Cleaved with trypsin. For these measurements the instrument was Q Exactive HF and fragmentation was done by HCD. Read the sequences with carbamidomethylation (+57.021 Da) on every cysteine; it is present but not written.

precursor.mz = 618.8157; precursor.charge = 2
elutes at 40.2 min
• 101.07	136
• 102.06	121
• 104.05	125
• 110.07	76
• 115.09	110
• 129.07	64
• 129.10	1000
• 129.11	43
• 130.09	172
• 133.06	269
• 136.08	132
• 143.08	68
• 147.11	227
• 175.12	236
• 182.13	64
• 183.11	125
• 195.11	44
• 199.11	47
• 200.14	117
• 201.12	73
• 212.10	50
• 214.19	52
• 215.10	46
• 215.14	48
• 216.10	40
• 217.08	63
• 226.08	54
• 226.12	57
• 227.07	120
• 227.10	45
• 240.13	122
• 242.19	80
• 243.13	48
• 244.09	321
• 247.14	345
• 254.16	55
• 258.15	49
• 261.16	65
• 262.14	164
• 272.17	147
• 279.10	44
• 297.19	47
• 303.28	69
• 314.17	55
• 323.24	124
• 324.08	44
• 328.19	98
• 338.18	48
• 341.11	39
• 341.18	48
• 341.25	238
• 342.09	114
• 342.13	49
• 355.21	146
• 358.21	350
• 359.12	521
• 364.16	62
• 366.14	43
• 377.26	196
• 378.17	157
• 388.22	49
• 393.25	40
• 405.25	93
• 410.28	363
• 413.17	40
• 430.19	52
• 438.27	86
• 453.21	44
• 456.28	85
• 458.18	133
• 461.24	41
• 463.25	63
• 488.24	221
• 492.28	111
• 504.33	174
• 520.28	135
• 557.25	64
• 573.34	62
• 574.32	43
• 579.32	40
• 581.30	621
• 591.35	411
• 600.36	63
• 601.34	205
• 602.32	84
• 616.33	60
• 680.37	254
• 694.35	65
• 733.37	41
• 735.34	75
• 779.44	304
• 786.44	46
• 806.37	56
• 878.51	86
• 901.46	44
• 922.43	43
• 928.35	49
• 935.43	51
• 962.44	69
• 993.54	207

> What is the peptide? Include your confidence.
* DQDVVVPEHAK (prob. 99%)

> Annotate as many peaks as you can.
147.11 y1, 355.21 y3, 581.30 y5, 680.37 y6, 779.44 y7, 878.51 y8, 993.54 y9, 244.09 b2, 359.12 b3, 458.18 b4, 557.25 b5, 129.10 y1-H2O, 130.09 y1-NH3, 200.14 y2-H2O, 201.12 y2-NH3, 338.18 y3-NH3, 226.08 b2-H2O, 227.07 b2-NH3, 341.11 b3-H2O, 342.09 b3-NH3, 216.10 a2, 430.19 a4, 314.17 int. DVV, 364.16 int. PEH, 101.07 Imm-Q, 102.06 Imm-E, 110.07 Imm-H

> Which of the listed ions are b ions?
b2, b3, b4 and b5.

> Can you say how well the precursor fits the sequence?
The expected m/z is 618.8146, making the error +1.8 ppm.